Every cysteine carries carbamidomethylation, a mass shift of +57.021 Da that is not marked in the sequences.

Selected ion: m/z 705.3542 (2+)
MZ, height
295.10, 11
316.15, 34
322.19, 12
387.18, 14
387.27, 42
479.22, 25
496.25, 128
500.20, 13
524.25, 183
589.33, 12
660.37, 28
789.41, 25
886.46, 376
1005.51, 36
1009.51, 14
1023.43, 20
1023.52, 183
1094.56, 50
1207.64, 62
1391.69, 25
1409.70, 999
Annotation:
- 387.27: y3 +LVR
- 589.33: y5 +SD
- 660.37: y6 +A
- 789.41: y7 +E
- 886.46: y8 +P
- 1023.52: y9 +H
- 1094.56: y10 +A
- 1207.64: y11 +L
- 316.15: b3 +SDL
- 387.18: b4 +A
- 524.25: b5 +H
- 1023.43: b10
- 1005.51: y9-H2O
- 496.25: a5
- 1409.70: precursor
- 322.19: LAH internal
- 500.20: PEASD internal
Proposed peptides:
- SDLAHPEASDLVR (very high)
PTMs: none; Molecular formula: C59H96N18O22; Calculated mass: 1408.6947 Da; Mass error: -0.6 ppm; Intensity explained: 97%; Cleavages seen: 8 of 12; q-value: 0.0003; From protein: Riboflavin biosynthesis protein RibD (CCNA_00929, A0A0H3C5Y7); Protein positions: 139-151; Species: Caulobacter vibrioides; Specificity: one end was not made by the enzyme; Stretches of unproven order: S1-D2, S9-D10, L11-R13

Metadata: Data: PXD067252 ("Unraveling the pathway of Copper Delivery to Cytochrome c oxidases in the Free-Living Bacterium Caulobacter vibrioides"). organism=Caulobacter vibrioides NA1000. Sample details: strain: NA1000; material: whole cells. The proteins underwent trypsin digestion. Instrument for these spectra: timsTOF Pro.